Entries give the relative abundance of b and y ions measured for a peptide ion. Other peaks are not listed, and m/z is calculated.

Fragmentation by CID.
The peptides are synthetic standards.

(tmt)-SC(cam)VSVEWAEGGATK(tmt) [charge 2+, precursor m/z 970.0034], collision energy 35
<peaks>
891.444, int 100 b6
662.403, int 74 y5
1048.562, int 69 y8
862.483, int 56 y7
1277.603, int 53 b9
663.333, int 47 b4
1177.605, int 46 y9
477.323, int 39 y2
1077.524, int 39 b7
791.446, int 38 y6
1363.706, int 35 y11
762.402, int 34 b5
1148.561, int 32 b8
548.361, int 24 y3
576.301, int 24 b3
1462.683, int 18 b12
376.276, int 17 y1
1276.673, int 17 y10
605.382, int 10 y4
1391.646, int 9 b11
1563.731, int 9 b13
1622.805, int 8 y13
1334.625, int 7 b10
317.202, int 4 b1
811.906, int 1 y13++
</peaks>

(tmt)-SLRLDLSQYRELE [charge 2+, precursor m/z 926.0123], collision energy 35
<peaks>
814.498, int 100 b5
1037.526, int 92 y8
852.486, int 38 b12++
795.944, int 31 b11++
731.422, int 23 b10++
837.410, int 12 y6
586.387, int 8 b3
653.372, int 8 b9++
709.352, int 8 y5
1152.553, int 8 y9
1265.637, int 8 y10
571.840, int 4 b8++
711.373, int 4 y11++
1142.673, int 4 b8
</peaks>

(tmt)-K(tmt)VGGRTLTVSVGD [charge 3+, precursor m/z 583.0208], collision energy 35
<peaks>
729.464, int 100 b10++
778.998, int 29 b11++
686.497, int 16 b2
636.414, int 15 b8++
685.948, int 15 b9++
807.509, int 11 b12++
191.066, int 4 y2
529.348, int 4 b6++
343.752, int 3 b2++
290.135, int 2 y3
294.218, int 2 b1++
478.824, int 2 b5++
377.167, int 1 y4
1061.559, int 1 y11
</peaks>

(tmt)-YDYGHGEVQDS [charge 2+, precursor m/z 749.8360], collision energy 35
<peaks>
697.315, int 100 b10++
526.238, int 71 b7++
639.801, int 65 b9++
575.772, int 62 b8++
865.404, int 37 b5
508.260, int 36 b2
1150.537, int 31 b8
1051.468, int 28 b7
991.412, int 17 y9
728.345, int 13 b4
433.206, int 8 b5++
461.716, int 8 b6++
922.426, int 8 b6
349.135, int 7 y3
771.327, int 7 y7
671.324, int 6 b3
448.204, int 5 y4
634.268, int 4 y6
828.348, int 4 y8
414.678, int 3 y8++
393.234, int 2 b1
577.246, int 2 y5
1106.438, int 2 y10
</peaks>

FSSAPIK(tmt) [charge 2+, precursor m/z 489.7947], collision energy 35
<peaks>
586.413, int 100 y3
393.177, int 31 b4
376.276, int 20 y1
744.482, int 5 y5
329.228, int 4 y4++
372.744, int 4 y5++
603.314, int 4 b6
235.108, int 3 b2
416.260, int 3 y6++
657.450, int 3 y4
322.140, int 2 b3
</peaks>

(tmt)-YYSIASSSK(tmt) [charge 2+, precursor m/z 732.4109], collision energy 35
<peaks>
708.409, int 100 y5
1071.588, int 74 y8
643.329, int 62 b3
908.525, int 62 y7
637.372, int 53 y4
393.234, int 48 b1
756.413, int 48 b4
827.450, int 47 b5
556.297, int 43 b2
376.276, int 34 y1
550.340, int 29 y3
821.493, int 29 y6
463.308, int 25 y2
914.482, int 23 b6
1088.546, int 20 b8
1001.514, int 11 b7
</peaks>

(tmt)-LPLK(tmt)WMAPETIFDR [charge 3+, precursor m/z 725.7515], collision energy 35
<peaks>
917.000, int 100 y13++
1001.068, int 36 b13++
877.441, int 21 y7
649.907, int 20 b7++
343.254, int 18 b1
614.388, int 17 b6++
948.479, int 13 y8
455.828, int 12 b4++
651.346, int 12 y5
762.954, int 12 b9++
548.868, int 9 b5++
813.478, int 7 b10++
811.932, int 6 y11++
870.020, int 6 b11++
1079.519, int 6 y9
1265.598, int 5 y10
943.554, int 3 b12++
1298.806, int 3 b7
550.298, int 2 y4
553.391, int 2 b3
437.214, int 1 y3
698.433, int 1 b8++
780.389, int 1 y6
1227.769, int 1 b6
</peaks>

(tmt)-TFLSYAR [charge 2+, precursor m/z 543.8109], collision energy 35
<peaks>
912.503, int 100 b6
175.119, int 93 y1
678.402, int 78 b4
841.466, int 69 b5
756.404, int 61 y6
591.370, int 42 b3
478.286, int 27 b2
331.218, int 26 b1
609.336, int 26 y5
496.251, int 19 y4
409.219, int 7 y3
378.706, int 3 y6++
</peaks>

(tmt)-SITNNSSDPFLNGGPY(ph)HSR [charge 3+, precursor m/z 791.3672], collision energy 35
<peaks>
1048.511, int 100 b8
662.795, int 83 y11++
759.420, int 72 b5
763.825, int 65 y13++
739.292, int 27 y5
853.335, int 23 y7
967.378, int 22 y8
720.309, int 20 y12++
645.377, int 14 b4
1099.491, int 14 b18++
614.269, int 12 y10++
933.484, int 12 b7
1080.462, int 11 y9
846.452, int 10 b6
427.171, int 9 y7++
642.240, int 9 y4
1055.975, int 9 b17++
540.735, int 8 y9++
399.210, int 7 y3
430.286, int 7 b2
531.334, int 7 b3
796.314, int 7 y6
484.193, int 6 y8++
1028.450, int 6 y18++
1292.632, int 6 b10
971.908, int 5 y17++
1324.583, int 5 y11
370.150, int 4 y5++
807.341, int 4 y14++
921.384, int 4 y16++
262.151, int 3 y2
317.202, int 3 b1
864.362, int 3 y15++
1405.716, int 3 b11
1145.564, int 2 b9
1227.531, int 2 y10
1519.759, int 1 b12
1576.781, int 1 b13
</peaks>

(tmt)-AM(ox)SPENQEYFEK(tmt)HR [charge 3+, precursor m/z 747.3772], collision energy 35
<peaks>
554.809, int 100 y6++
853.428, int 100 y11++
1033.506, int 100 b13++
335.222, int 33 y3++
896.944, int 33 y12++
</peaks>

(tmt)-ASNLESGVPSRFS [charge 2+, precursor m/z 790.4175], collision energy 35
<peaks>
987.531, int 100 b8
664.362, int 76 b11++
744.409, int 61 b5
836.426, int 59 y8
593.304, int 58 y5
737.896, int 47 b12++
888.462, int 43 b7
502.282, int 21 b3
615.366, int 18 b4
965.469, int 18 y9
1279.628, int 18 y12
749.394, int 14 y7
831.441, int 11 b6
301.207, int 10 b1
1078.553, int 8 y10
1192.596, int 8 y11
388.239, int 7 b2
692.373, int 6 y6
409.219, int 2 y3
640.318, int 2 y12++
1171.616, int 2 b10
596.801, int 1 y11++
</peaks>

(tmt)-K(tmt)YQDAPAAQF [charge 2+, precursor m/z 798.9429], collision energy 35
<peaks>
716.403, int 100 b9++
652.374, int 59 b8++
993.577, int 50 b4
616.856, int 38 b7++
1064.614, int 36 b5
533.272, int 34 y5
604.309, int 18 y6
581.337, int 11 b6++
1303.741, int 11 b8
587.428, int 7 b1
1232.704, int 5 b7
750.491, int 4 b2
878.550, int 4 b3
294.145, int 2 y2
365.182, int 1 y3
1010.458, int 1 y9
</peaks>

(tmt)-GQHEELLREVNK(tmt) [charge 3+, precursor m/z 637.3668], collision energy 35
<peaks>
615.374, int 100 y8++
550.853, int 83 y7++
462.243, int 44 b6++
405.701, int 37 b5++
681.352, int 37 b4
718.430, int 32 y4
490.319, int 31 y2
589.387, int 31 y3
810.394, int 31 b5
552.309, int 27 b3
767.912, int 27 b11++
748.425, int 24 y10++
596.835, int 19 b8++
376.276, int 17 y1
679.896, int 17 y9++
415.250, int 14 b2
661.357, int 14 b9++
341.180, int 12 b4++
518.785, int 8 b7++
923.478, int 8 b6
287.192, int 7 b1
812.454, int 7 y11++
1036.562, int 7 b7
437.769, int 5 y5++
494.311, int 5 y6++
710.891, int 5 b10++
276.658, int 3 b3++
1100.699, int 3 y7
874.531, int 2 y5
987.615, int 2 y6
</peaks>

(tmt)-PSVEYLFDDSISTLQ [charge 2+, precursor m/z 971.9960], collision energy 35
<peaks>
918.513, int 100 b6
1495.752, int 100 b11
1065.582, int 75 b7
448.240, int 50 y4
1025.479, int 50 y9
642.366, int 38 b4
805.429, int 38 b5
878.410, int 38 y8
1138.563, int 25 y10
1180.609, int 25 b8
1295.636, int 25 b9
1683.832, int 25 b13
513.323, int 12 b3
648.356, int 12 y6
1301.626, int 12 y11
1382.668, int 12 b10
1582.784, int 12 b12
</peaks>